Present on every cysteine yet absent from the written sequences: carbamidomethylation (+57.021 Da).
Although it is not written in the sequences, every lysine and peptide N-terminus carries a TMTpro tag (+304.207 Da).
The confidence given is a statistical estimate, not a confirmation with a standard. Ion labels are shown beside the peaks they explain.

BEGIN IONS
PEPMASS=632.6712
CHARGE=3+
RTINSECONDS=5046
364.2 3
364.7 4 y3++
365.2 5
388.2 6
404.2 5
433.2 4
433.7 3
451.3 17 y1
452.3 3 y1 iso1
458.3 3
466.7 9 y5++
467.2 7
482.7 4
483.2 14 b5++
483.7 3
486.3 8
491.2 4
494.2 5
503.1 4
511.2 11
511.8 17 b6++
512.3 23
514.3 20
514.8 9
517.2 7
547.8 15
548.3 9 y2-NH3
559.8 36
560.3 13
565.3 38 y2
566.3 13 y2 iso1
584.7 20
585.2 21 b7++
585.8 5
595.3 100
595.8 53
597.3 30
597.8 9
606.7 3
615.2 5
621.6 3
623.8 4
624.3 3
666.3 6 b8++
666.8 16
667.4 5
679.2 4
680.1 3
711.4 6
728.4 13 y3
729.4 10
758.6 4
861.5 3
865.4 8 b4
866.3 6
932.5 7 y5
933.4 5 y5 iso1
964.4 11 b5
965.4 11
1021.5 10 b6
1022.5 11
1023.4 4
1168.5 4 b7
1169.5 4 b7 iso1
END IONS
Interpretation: MNEWVGFYNK - good, 90%
Elemental formula: C76[13C]14H132N16[15N]4O22S
Theoretical neutral mass: 1894.9897 Da
Share of listed intensity explained: 29%
Source protein: 4-hydroxyphenylpyruvate dioxygenase (KY5_3070c, A0A291Q949)
Species: Streptomyces formicae

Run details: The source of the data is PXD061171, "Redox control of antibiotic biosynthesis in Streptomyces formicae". Derived from Streptomyces formicae. Conditions of this sample: material: whole-cell biomass; medium: SFM agar; time: 5 days growth. enzyme=trypsin. Instrument: Orbitrap Eclipse; fragmentation: CID. Fragment tolerance: 0.5 m/z.